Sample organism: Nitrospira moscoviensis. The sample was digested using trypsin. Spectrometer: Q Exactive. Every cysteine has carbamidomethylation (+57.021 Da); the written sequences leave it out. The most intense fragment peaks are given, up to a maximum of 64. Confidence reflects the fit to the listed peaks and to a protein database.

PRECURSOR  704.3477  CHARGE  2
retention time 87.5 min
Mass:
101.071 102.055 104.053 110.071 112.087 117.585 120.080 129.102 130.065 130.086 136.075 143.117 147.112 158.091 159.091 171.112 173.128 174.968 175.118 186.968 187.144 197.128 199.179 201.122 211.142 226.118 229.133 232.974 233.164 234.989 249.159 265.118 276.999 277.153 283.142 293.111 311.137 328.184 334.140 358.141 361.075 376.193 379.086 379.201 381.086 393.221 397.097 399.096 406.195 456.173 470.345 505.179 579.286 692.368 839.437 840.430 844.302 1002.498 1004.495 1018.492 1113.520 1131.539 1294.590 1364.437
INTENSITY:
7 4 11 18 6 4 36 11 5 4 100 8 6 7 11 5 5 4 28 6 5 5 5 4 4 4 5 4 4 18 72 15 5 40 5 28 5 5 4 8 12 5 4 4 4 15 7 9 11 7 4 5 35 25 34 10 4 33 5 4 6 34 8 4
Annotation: 175.12 (y1), 393.22 (y3), 579.29 (y5), 692.37 (y6), 839.44 (y7), 1002.50 (y8), 1131.54 (y9), 1294.59 (y10), 277.15 (b2), 406.20 (b3), 158.09 (y1-NH3), 376.19 (y3-NH3), 1113.52 (y9-H2O), 249.16 (a2), 143.12 (int. LG-CO), 171.11 (int. LG), 265.12 (int. YE-CO), 283.14 (int. YF-CO), 293.11 (int. YE), 311.14 (int. YF), 334.14 (int. GEF), 456.17 (int. YEY), 102.06 (imm. E), 112.09 (imm. R-NH3), 120.08 (imm. F), 136.08 (imm. Y)
Peptide call: IYEYFLGEFAR
Estimated confidence: 0.99
Modified residues: none; Calculated mass: 1406.6871 Da; Matched intensity: 70%; Bond coverage: 8 of 10; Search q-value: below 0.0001; Protein: site-specific DNA-methyltransferase (adenine-specific) (NITMOv2_1459, A0A0K2GA90)